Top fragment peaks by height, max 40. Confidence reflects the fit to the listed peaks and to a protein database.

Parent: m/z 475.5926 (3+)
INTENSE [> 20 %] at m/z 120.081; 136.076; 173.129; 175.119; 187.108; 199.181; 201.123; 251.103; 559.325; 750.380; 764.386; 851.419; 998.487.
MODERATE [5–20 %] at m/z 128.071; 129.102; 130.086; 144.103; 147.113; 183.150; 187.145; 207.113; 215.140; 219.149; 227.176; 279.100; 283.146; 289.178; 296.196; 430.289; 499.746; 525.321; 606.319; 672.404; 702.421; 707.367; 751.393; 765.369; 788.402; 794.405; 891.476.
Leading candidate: IISIFSGTEK[Carboxymethyl]GSK
Assignment confidence: 0.70
Peak assignments: imm. F (120.081); y1-18 (129.102); y1-17 (130.086); y1 (147.113); a2 (199.181); b2 (227.176); b3-18 (296.196); y9^2 (499.746); y5 (606.319); y6 (707.367); y7 (764.386); y8 (851.419); y9 (998.487)

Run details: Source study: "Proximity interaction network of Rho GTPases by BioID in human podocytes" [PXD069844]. Species: Homo sapiens. Doxycycline-induced BirA-Rho GTPase, 50 uM biotin 16 h, RIPA lysis, streptavidin pulldown, gel stacking band, trypsin digestion, nanoLC 3 h gradient, Orbitrap Fusion HCD, Mascot search. Conditions of this sample: material: immortalized podocytes, streptavidin pulldown; treatment: BioID bait Rac1; genotype: nucleotide-free mutant. Protein digestion was performed with trypsin. Spectrometer: Orbitrap Fusion.